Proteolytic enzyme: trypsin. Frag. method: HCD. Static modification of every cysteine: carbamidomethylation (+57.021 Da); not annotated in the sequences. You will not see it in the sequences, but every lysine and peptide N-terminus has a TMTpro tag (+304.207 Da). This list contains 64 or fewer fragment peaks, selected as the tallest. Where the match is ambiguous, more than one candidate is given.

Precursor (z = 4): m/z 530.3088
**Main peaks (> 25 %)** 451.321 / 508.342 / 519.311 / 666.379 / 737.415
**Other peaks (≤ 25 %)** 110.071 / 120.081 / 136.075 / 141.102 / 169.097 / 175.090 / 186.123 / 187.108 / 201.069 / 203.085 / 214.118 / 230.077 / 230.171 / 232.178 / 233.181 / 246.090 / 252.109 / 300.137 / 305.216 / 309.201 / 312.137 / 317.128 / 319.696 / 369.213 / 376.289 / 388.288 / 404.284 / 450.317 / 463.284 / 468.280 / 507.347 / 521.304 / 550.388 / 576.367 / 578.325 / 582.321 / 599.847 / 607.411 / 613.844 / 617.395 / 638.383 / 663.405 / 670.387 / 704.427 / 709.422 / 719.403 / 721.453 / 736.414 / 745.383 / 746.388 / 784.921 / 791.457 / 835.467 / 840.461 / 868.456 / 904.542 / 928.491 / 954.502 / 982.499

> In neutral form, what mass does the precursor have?
First m/z − 1.00728, then × 4: 2117.206 Da.

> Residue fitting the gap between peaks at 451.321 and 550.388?
Spacing 99.067 -> valine (V), residue mass 99.068.

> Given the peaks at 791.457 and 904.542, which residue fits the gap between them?
Subtraction gives 113.085, which matches the residue mass of leucine or isoleucine (L/I) (113.084).

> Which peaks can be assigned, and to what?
[(451.321, "y1+"), (550.388, "y2+"), (463.284, "b2+"), (576.367, "b3+"), (663.405, "b4+"), (791.457, "b5+"), (904.542, "b6+"), (521.304, "b7++"), (578.325, "b8++"), (613.844, "b9++"), (670.387, "b10++"), (784.921, "b12++"), (719.403, "y10-H2O++"), (110.071, "imm H"), (305.216, "tag ion")]

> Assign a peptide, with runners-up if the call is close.
TGLSQLHNALNDVK
P(correct): 99%

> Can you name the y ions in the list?
y1 and y2.

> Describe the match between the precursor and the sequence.
Calculated m/z: 530.3095; error: -1.4 ppm.

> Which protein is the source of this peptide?
Exocyst complex component 3 (EXOC3, O60645), residues 60 to 73.

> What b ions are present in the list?
b2, b3, b4, b5, b6, b7, b8, b9, b10 and b12.